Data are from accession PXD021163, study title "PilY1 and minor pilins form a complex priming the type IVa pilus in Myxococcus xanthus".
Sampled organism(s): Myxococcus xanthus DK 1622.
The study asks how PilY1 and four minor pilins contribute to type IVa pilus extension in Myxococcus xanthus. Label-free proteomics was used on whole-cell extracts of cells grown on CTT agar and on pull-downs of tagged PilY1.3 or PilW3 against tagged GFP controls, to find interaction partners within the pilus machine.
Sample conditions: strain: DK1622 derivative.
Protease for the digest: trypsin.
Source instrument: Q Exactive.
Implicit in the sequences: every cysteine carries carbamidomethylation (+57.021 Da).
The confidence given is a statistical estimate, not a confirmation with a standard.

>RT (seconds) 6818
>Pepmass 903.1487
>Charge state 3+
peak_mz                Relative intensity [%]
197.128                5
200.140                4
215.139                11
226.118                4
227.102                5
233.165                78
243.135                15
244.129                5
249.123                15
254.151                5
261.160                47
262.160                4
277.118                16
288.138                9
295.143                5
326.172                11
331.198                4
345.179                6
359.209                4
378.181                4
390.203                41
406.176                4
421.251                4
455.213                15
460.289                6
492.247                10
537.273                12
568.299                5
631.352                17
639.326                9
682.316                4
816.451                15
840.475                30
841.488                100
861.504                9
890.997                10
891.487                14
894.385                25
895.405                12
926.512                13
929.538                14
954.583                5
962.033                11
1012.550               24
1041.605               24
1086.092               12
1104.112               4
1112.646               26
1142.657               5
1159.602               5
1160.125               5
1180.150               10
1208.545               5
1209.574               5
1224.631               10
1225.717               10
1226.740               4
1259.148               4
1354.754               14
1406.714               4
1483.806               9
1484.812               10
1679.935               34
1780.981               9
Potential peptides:
  FLEFFTAATPVEEIASLPIGSRPSK (0.99)
Modified residues: none; Precursor error: -1.0 ppm; Bonds covered: 17 of 24; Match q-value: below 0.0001; Protein's organism: Myxococcus xanthus
Ions assigned:
841.49	y8
233.17	a2
261.16	b2
390.20	b3
1679.94	y16
840.48	y16++
1112.65	y11
1041.61	y10
1012.55	y20++
631.35	y6
277.12	EF internal
249.12	FT internal
243.14	LE internal
455.21	PVEE internal
1354.75	y13
926.51	y18++
537.27	b4
1086.09	y21++
962.03	y19++
326.17	PVE internal
215.14	LE-CO internal
891.00	y17++
1225.72	y12
1224.63	b11
1484.81	y14 isotope
1483.81	y14
1780.98	y17
345.18	TAAT internal
197.13	PV internal
295.14	FF internal
244.13	TAA internal
568.30	PVEEI internal
954.58	y9
226.12	TAA-H2O internal
421.25	y8++
331.20	y3